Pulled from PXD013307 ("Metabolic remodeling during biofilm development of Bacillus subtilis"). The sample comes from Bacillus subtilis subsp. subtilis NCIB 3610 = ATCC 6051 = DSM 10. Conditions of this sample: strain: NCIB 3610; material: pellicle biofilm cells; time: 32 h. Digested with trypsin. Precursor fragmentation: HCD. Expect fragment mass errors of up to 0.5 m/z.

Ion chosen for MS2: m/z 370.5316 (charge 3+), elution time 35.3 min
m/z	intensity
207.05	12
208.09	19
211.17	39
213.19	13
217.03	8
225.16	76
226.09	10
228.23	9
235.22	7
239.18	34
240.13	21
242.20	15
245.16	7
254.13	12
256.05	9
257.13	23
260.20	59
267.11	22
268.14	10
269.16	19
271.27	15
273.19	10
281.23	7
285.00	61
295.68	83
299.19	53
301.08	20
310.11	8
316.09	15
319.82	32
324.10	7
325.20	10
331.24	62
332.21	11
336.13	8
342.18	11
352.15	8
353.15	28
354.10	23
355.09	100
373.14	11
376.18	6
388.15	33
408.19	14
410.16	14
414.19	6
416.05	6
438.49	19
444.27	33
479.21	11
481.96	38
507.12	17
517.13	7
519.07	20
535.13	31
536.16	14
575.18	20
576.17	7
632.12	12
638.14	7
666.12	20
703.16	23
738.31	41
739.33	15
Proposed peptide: FSHYMIALK (very strong, 99%)
Theoretical neutral mass: 1108.5739 Da
Bond coverage: 6 of 8
Neutral mass: 1108.573 Da
Peak annotations: a2 = 207.05; b2-18 = 217.03; b2 = 235.22; y2 = 260.20; y3 = 331.24; y7^2 = 438.49; y4 = 444.27; y8^2 or b8^2 = 481.96; b4-18 = 517.13; b4 = 535.13; b4 M+1 = 536.16; y5 = 575.18; y5 M+1 = 576.17; b5 = 666.12; y6 = 738.31; y6 M+1 = 739.33